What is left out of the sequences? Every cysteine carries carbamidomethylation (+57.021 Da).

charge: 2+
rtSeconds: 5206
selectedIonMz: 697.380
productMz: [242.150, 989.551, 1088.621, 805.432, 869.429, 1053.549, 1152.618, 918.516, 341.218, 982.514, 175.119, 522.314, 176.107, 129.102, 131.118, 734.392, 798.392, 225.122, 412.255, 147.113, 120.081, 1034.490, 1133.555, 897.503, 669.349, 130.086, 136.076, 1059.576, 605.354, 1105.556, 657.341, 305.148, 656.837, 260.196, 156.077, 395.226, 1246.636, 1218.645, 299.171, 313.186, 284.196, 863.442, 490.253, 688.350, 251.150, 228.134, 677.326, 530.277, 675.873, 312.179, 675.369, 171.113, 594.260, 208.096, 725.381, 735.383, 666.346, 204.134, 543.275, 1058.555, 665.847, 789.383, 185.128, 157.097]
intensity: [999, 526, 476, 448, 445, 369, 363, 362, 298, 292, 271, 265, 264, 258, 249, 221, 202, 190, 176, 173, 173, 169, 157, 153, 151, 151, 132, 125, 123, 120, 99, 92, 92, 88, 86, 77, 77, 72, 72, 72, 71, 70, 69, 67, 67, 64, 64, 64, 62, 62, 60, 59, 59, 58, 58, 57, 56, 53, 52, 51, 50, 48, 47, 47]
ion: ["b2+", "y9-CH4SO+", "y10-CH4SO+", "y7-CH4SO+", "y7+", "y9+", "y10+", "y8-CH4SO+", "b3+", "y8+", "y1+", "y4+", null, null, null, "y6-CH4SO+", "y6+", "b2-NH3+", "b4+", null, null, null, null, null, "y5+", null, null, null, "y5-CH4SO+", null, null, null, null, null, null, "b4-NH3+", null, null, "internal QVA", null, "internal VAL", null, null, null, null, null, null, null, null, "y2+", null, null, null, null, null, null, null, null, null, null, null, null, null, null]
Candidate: LQVALAEM(+15.99)PLHR
ID confidence: very strong
Mods: oxidation on M8
Elemental formula: C61H104N18O17S
Theoretical neutral mass: 1392.7548 Da
Intensity explained: 61%
Measured neutral mass: 1392.745 Da
Residues whose order the peaks leave open: L1-Q2, P9-L10

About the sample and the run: This sample is of Homo sapiens origin. Protein cleavage by trypsin. Which fragmentation method? HCD.